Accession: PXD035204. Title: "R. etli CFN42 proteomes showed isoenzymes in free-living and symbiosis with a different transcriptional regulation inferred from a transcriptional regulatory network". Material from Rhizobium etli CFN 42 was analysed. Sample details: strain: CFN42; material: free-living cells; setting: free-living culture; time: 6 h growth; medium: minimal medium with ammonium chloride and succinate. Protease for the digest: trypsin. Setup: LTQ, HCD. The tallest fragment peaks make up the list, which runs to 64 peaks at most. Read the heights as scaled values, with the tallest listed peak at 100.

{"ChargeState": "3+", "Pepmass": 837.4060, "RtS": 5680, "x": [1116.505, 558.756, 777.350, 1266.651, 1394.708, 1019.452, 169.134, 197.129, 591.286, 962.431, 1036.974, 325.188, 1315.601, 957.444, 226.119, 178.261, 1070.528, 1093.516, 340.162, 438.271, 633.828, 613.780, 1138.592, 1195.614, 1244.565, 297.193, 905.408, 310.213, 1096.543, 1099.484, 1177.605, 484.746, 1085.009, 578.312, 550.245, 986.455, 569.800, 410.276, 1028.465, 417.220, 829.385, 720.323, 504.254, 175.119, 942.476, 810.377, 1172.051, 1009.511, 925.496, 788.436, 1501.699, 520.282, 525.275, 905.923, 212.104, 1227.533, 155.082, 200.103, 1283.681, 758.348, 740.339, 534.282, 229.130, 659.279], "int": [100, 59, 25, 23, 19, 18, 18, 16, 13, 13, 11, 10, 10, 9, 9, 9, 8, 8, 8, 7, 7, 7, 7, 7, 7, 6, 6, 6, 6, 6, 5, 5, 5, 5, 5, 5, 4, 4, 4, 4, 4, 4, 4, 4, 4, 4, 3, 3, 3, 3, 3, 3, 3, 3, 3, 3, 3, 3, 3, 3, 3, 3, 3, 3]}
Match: GAPVIFDATHSVAQPGGQGESSGGQR (firm)
Modified residues: none | Elemental formula: C105H164N34O38 | Monoisotopic mass: 2509.1946 Da | Backbone bonds with an ion: 18 of 25 | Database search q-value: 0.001 | Protein match: 2-dehydro-3-deoxyphosphooctonate aldolase (kdsA, Q2K8X0) | Position in protein: 198-223 | Neutral mass: 2509.196 Da
What each peak is:
175.119 → y1
417.220 → y4
504.254 → y5
591.286 → y6
720.323 → y7
777.350 → y8
905.408 → y9
962.431 → y10
1019.452 → y11
1116.505 → y12
558.756 → y12++
1244.565 → y13
1315.601 → y14
1501.699 → y16
905.923 → y19++
1036.974 → y21++
1093.516 → y22++
226.119 → b3
325.188 → b4
438.271 → b5
1009.511 → b10
1096.543 → b11
1195.614 → b12
1266.651 → b13
633.828 → b13++
1394.708 → b14
1099.484 → y12-NH3
550.245 → y12-NH3++
1227.533 → y13-NH3
613.780 → y13-H2O++
1028.465 → y21-NH3++
1085.009 → y22-NH3++
1177.605 → b12-H2O
297.193 → a4
410.276 → a5
155.082 → PG internal
169.134 → PV-CO internal
197.129 → PV internal
200.103 → AQ internal
212.104 → PGG internal
310.213 → PVI internal
340.162 → QPGG internal